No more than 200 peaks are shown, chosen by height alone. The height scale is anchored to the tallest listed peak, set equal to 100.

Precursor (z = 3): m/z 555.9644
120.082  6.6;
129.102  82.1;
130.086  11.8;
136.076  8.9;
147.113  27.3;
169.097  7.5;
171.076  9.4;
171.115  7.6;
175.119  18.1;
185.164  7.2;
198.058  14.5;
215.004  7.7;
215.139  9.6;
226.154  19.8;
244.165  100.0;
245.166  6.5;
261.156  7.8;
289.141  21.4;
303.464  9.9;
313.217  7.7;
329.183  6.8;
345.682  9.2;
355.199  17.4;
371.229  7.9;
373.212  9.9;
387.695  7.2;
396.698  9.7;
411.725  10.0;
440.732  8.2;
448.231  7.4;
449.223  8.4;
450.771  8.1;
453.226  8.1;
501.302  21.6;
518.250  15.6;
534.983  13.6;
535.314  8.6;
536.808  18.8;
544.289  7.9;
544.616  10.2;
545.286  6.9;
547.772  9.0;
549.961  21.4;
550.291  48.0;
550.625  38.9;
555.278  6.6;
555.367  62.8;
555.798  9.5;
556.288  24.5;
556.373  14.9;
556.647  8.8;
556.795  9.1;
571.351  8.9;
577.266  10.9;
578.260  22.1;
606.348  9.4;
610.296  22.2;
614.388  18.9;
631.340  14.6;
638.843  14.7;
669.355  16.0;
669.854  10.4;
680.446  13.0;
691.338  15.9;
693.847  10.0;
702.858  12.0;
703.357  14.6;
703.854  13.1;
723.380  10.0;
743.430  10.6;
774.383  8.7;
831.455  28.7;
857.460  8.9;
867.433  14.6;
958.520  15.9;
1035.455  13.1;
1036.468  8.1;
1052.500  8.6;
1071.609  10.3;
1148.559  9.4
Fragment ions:
- 147.11: y1
- 244.17: y2
- 373.21: y3
- 501.30: y4
- 614.39: y5
- 743.43: y6
- 958.52: y8
- 1071.61: y9
- 669.36: y11 2+
- 329.18: b3
- 1052.50: b9
- 129.10: y1-H2O
- 130.09: y1-NH3
- 226.15: y2-H2O
- 355.20: y3-H2O
- 448.23: b4-H2O
- 577.27: b5-H2O
- 578.26: b5-NH3
- 289.14: b5-H2O 2+
- 691.34: b6-NH3
- 345.68: b6-H2O 2+
- 396.70: b7-NH3 2+
- 453.23: b8-H2O 2+
- 1148.56: b10-NH3
- 702.86: b12-H2O 2+
- 703.36: b12-NH3 2+
- 549.96: precursor-H2O 3+
- 550.29: precursor-NH3 3+
- 215.14: int LT
- 371.23: int ELK
- 245.17: y2 13C
- 550.63: precursor-NH3 3+ 13C
- 669.85: y11 2+ 13C
- 703.85: b12-NH3 2+ 13C
Putative IDs:
1. QSIHELTNELKEPK (0.99)
Formula: C72H120N20O25; Calculated mass: 1664.8733 Da; Precursor mass error: -1.2 ppm; Share of listed intensity explained: 54%; Bonds covered: 9 of 13; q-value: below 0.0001; Taxon: Bacillus atrophaeus

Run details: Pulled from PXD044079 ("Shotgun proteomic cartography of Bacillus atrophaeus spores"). Source species: Bacillus atrophaeus ATCC 9372. Cleaved with trypsin. Data were collected on Q Exactive HF.